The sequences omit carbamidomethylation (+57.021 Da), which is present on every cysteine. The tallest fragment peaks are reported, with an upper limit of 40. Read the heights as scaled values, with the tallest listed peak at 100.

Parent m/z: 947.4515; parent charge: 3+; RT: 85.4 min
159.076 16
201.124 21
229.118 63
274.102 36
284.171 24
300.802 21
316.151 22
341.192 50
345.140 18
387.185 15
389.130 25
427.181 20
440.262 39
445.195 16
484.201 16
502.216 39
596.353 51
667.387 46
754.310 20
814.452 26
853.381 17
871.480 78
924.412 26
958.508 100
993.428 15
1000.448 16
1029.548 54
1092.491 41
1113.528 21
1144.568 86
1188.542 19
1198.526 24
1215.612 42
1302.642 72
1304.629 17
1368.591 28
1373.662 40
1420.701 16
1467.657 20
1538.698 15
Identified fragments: 958.508 y10, 1144.568 y12, 871.480 y9, 1302.642 y14, 229.118 b2, 1029.548 y11, 596.353 y6, 341.192 y3, 667.387 y7, 1215.612 y13, 1373.662 y15, 440.262 y4, 502.216 b5, 274.102 int. SEG, 1368.591 b13, 814.452 y8, 389.130 int. DSEG, 284.171 y2, 316.151 b3, 1113.528 y23++, 201.124 a2, 427.181 b4-H2O, 1467.657 b14, 345.140 int. ASAD, 445.195 b4, 484.201 b5-H2O, 159.076 int. TG, 1538.698 b15, 387.185 int. SEGI
What it could be:
#1 IDSEGISQN(deam)HTGQVASADASGFAGVVGHK: 55%
#2 IDSEGISQ(deam)NHTGQVASADASGFAGVVGHK: 20%
#3 IDSEGISQNHTGQ(deam)VASADASGFAGVVGHK: 20%
Positional isomers that this scan does not fully resolve.
Protein match: Peroxisomal multifunctional enzyme type 2 (Hsd17b4, P97852)
Protein's organism: Rattus norvegicus
Measured neutral mass: 2839.333 Da

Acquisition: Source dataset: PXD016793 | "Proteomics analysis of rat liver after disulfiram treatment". organism=Rattus norvegicus. Experimental condition: strain: Sprague-Dawley; material: liver; treatment: none (standard diet alone); dose: 0 mg/kg body weight; medium: standard diet; time: 12 weeks. Digestion protease: trypsin. MS instrument: Q Exactive | fragmentation: HCD.